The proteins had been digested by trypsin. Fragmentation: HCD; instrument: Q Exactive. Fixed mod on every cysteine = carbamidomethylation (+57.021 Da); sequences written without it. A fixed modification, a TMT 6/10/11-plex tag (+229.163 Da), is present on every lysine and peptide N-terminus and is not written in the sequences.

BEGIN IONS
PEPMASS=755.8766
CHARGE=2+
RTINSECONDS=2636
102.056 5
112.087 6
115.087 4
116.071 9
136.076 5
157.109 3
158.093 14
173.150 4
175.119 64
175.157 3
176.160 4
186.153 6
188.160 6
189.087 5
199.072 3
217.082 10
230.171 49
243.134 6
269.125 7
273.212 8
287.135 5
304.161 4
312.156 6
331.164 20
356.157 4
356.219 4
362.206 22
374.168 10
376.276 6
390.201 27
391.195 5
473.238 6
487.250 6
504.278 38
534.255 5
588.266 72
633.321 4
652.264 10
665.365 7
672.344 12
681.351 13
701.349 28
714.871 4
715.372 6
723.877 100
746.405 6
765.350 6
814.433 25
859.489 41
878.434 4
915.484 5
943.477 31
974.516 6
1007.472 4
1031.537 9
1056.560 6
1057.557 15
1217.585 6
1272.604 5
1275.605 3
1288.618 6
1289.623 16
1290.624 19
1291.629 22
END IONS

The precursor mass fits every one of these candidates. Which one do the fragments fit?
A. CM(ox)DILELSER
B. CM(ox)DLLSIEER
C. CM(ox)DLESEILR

It's A: CM(ox)DILELSER. Match counts for b and y ions: 13 for A, 10 for B and 7 for C.

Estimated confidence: near certain
Assigned peaks: 175.119 -> y1, 304.161 -> y2, 391.195 -> y3, 504.278 -> y4, 633.321 -> y5, 746.405 -> y6, 859.489 -> y7, 974.516 -> y8, 390.201 -> b1, 652.264 -> b3, 765.350 -> b4, 878.434 -> b5, 1007.472 -> b6, 157.109 -> y1-H2O, 158.093 -> y1-NH3, 287.135 -> y2-NH3, 374.168 -> y3-NH3, 487.250 -> y4-NH3, 1057.557 -> y9-CH4SO, 473.238 -> b2-CH4SO, 588.266 -> b3-CH4SO, 701.349 -> b4-CH4SO, 814.433 -> b5-CH4SO, 943.477 -> b6-CH4SO, 1056.560 -> b7-CH4SO, 362.206 -> a1, 723.877 -> parent-CH4SO++, 356.219 -> ILE internal, 102.056 -> imm E, 112.087 -> imm R-NH3, 230.171 -> cleaved tag